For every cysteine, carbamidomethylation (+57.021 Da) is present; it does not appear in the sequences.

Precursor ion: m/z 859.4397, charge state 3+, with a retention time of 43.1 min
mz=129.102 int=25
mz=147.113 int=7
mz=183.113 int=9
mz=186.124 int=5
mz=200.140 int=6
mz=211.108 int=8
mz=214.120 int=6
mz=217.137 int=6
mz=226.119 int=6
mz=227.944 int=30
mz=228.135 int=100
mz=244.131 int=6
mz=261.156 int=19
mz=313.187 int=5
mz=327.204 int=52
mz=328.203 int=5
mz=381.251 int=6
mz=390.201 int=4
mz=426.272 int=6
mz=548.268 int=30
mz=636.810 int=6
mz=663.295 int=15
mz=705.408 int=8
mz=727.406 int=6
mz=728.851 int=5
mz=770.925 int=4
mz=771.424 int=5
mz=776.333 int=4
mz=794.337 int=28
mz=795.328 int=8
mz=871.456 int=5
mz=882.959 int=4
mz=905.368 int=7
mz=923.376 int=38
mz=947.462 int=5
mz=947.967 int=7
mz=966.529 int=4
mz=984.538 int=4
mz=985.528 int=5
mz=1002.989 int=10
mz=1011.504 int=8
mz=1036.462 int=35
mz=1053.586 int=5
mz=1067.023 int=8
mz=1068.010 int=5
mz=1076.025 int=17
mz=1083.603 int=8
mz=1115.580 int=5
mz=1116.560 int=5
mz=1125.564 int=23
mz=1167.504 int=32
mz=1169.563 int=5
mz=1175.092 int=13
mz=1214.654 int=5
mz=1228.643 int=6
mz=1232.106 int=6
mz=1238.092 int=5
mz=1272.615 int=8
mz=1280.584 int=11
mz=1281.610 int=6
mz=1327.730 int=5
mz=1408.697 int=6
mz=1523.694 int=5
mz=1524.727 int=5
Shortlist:
1) LNVVEQEKIDKLMIEMDGTENK	0.99
PTMs: none
Precursor error: +3.9 ppm
Intensity explained: 78%
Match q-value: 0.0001
Taxon: Heterocephalus glaber
Neutral mass: 2575.297 Da
Order not fixed by the main ion series: K8-I9, G18-T19
Fragment matches: 147.113 -> y1 +K, 261.156 -> y2 +N, 390.201 -> y3 +E, 548.268 -> y5 +GT, 663.295 -> y6 +D, 794.337 -> y7 +M, 923.376 -> y8 +E, 1036.462 -> y9 +I, 1167.504 -> y10 +M, 1280.584 -> y11 +L, 1408.697 -> y12 +K, 1523.694 -> y13 +D, 882.959 -> y15^2 +KI, 947.462 -> y16^2 +E, 1011.504 -> y17^2 +Q, 1076.025 -> y18^2 +E, 1125.564 -> y19^2 +V, 1175.092 -> y20^2 +V, 1232.106 -> y21^2 +N, 228.135 -> b2 +LN, 327.204 -> b3 +V, 426.272 -> b4 +V, 1053.586 -> b9, 705.408 -> b12^2 +DKL, 770.925 -> b13^2 +M, 129.102 -> y1-H2O, 244.131 -> y2-NH3, 776.333 -> y7-H2O, 905.368 -> y8-H2O, 1002.989 -> y17-NH3^2, 1067.023 -> y18-H2O^2, 1116.560 -> y19-H2O^2, 211.108 -> b2-NH3, 200.140 -> a2, 186.124 -> internal NV-CO, 214.120 -> internal NV, 313.187 -> internal NVV, 771.424 -> b13^2 13C, 947.967 -> y16^2 13C

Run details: Species in the dataset: Mus musculus and Heterocephalus glaber. Experimental condition: extract: in-gel tryptic digest. Protein digestion was performed with trypsin. The mass spectrometer used was Orbitrap Exploris 480, with HCD as the fragmentation method.